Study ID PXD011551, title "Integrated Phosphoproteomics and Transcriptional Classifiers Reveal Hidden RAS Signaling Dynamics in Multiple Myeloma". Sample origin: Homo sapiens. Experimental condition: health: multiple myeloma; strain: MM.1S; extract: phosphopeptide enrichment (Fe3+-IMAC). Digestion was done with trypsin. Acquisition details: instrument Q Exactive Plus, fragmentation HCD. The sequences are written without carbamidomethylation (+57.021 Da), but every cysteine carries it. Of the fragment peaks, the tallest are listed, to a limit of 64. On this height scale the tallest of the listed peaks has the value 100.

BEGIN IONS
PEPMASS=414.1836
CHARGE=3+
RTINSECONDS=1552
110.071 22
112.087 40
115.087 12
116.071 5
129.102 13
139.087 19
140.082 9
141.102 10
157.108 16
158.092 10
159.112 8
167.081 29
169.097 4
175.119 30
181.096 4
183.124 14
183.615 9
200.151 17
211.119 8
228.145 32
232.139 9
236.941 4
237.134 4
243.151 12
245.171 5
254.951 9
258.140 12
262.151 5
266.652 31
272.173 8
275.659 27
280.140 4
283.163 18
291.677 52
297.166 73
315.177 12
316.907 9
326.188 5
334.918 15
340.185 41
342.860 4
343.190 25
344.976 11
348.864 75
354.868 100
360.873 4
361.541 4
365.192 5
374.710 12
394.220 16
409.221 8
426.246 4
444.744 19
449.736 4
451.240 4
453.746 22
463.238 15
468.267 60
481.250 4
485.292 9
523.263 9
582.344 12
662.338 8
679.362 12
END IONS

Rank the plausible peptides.
RAS(ph)PS(ph)PPRGR
P(correct): 0.99

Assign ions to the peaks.
imm(R-NH3) 112.087
y1-H2O+ 157.108
y1-NH3+ 158.092
y1+ 175.119
a2+ 200.151
b2-NH3+ 211.119
b2+ 228.145
y2+ 232.139
y4++ 243.151
y5-NH3++ 283.163
y5++ 291.677
b3-H3PO4+ 297.166
y6-H3PO4++ 326.188
y7-H3PO4++ 374.710
b4-H3PO4+ 394.220
y4-NH3+ 468.267
y4+ 485.292
y5+ 582.344

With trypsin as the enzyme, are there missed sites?
2; cleavage was missed after R1 and R8.

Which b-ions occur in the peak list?
b2.

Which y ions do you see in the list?
y1, y2, y4 and y5.